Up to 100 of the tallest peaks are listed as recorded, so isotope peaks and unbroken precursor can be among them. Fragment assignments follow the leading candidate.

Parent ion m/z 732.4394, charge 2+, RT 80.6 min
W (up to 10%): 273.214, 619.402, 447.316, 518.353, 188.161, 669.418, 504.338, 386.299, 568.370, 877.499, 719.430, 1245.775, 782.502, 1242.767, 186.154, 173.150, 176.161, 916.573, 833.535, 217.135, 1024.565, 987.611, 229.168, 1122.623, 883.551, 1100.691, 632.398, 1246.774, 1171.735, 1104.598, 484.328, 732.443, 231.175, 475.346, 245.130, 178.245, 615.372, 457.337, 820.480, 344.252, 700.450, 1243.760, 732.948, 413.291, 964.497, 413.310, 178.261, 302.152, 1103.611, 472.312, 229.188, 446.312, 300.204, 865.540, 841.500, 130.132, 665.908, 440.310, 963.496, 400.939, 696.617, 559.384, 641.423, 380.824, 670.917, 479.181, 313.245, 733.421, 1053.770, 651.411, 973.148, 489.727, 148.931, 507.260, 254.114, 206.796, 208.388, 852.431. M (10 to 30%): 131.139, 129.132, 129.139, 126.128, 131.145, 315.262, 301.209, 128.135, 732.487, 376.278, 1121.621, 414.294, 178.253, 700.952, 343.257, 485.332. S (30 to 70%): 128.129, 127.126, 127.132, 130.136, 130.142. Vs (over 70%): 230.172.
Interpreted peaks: 376.278 = y1 +K[+229.1629] | 504.338 = y2 +Q | 632.398 = y3 +Q | 719.430 = y4 +S | 820.480 = y5 +T | 877.499 = y6 +G | 1024.565 = y7 +F | 1121.621 = y8 +P | 343.257 = b1 +[+229.1629]-I | 440.310 = b2 +P | 615.372 = y3-NH3 | 1103.611 = y8-H2O | 1104.598 = y8-NH3 | 315.262 = a1 | 559.384 = a3 | 732.443 = precursor^2+ | 302.152 = internal PFG | 230.172 = whole tag | 126.128 = reporter | 127.126 = reporter | 127.132 = reporter | 128.129 = reporter | 128.135 = reporter | 129.132 = reporter | 129.139 = reporter | 130.132 = reporter | 130.136 = reporter | 130.142 = reporter | 131.139 = reporter | 131.145 = reporter | 231.175 = whole tag iso1 | 732.948 = precursor^2+ iso1 | 1122.623 = y8 iso1
Peptide: [+229.1629]-IPFGTSQQK[+229.1629] (confidence 99%)
Calculated mass: 1462.8550 Da
Mass error: +6.3 ppm
Explained intensity: 66%
Cleavages seen: 8 of 8
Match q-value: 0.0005
From protein: Putative transcriptional regulator (Dhaf_4703, B8FXU7)
Location: 162-170
Species: Desulfitobacterium hafniense

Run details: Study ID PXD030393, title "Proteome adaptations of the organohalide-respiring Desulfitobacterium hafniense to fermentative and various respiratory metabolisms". The biological material was derived from Desulfitobacterium hafniense DCB-2. Sample details: strain: DCB-2; material: cells; extract: OFF-Gel peptide fraction; fraction: 12. Digestion enzyme: trypsin. Peptides were fragmented with HCD and the spectra were recorded on Orbitrap Fusion Lumos.